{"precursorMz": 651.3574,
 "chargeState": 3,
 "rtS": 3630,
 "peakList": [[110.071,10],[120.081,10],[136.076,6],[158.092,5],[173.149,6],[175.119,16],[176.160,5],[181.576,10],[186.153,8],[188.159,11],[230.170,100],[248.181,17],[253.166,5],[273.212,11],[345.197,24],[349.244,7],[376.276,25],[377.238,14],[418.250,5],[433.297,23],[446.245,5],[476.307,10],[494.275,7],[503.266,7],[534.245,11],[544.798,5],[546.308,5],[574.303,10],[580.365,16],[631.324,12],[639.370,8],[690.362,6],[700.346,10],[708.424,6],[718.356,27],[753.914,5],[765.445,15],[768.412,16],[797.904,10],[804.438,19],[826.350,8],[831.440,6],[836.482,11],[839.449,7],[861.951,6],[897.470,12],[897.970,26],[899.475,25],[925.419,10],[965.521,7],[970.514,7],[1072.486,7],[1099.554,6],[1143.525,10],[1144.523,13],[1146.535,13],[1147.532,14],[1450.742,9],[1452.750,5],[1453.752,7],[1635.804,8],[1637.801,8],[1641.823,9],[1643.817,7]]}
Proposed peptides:
* [TMT6plex]-DTGAGSIREAGGAFGK[TMT6plex] - 99%
Formula: C78[13C]8H140N22[15N]2O27; Theoretical neutral mass: 1951.0529 Da; Mass error: -1.3 ppm; Explained intensity: 49%; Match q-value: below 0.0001; Protein: ATPase inhibitor, mitochondrial (Atp5if1, O35143); Protein's organism: Mus musculus; Observed mass: 1951.050 Da; Residues the ladder does not order: G12-A13
Assigned peaks:
* 120.081 = imm F
* 230.170 = whole tag
* 345.197 = b1
* 376.276 = y1
* 418.250 = a2
* 433.297 = y2
* 446.245 = b2
* 494.275 = b8(2+)
* 503.266 = b3
* 546.308 = a4
* 574.303 = b4
* 580.365 = y3
* 631.324 = b5
* 690.362 = a6
* 700.346 = b6-H2O
* 708.424 = y5
* 718.356 = b6
* 753.914 = y14(2+)
* 765.445 = y6
* 804.438 = y15(2+)
* 831.440 = b7
* 836.482 = y7
* 965.521 = y8
* 970.514 = b8-NH3
* 1099.554 = b9-NH3
Further peaks fit a co-eluting peptide: [TMT6plex]-FVYEAC[Carbamidomethyl]GAR [z=2] - y1 175.119, b2 476.307, y5 534.245, b3 639.370, b4 768.412, y7 826.350, b5 839.449, y8 925.419

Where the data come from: Taxon: Mus musculus. The study asks how loss of the kinases NDR1 and NDR2 in neurons affects brain proteostasis, endocytosis and autophagy. Hippocampi from five neuron-specific Ndr1/2 double knockout mice and five control littermates at postnatal day 20 were TMT 10-plex labelled and analysed for total proteome and phosphoproteome. Only two runs are deposited: one high-pH fraction of the total proteome acquired with two fragmentation methods. Sample details: strain: C57BL/6J background; material: hippocampus; time: postnatal day 20; extract: total proteome (phospho-enrichment flow-through), high-pH reversed-phase fraction; tmt mix: 5 control and 5 Ndr1/2 double knockout hippocampi; fraction: high-pH fraction 4. Digestion: trypsin. The spectra come from Orbitrap Eclipse, and fragmentation was by HCD.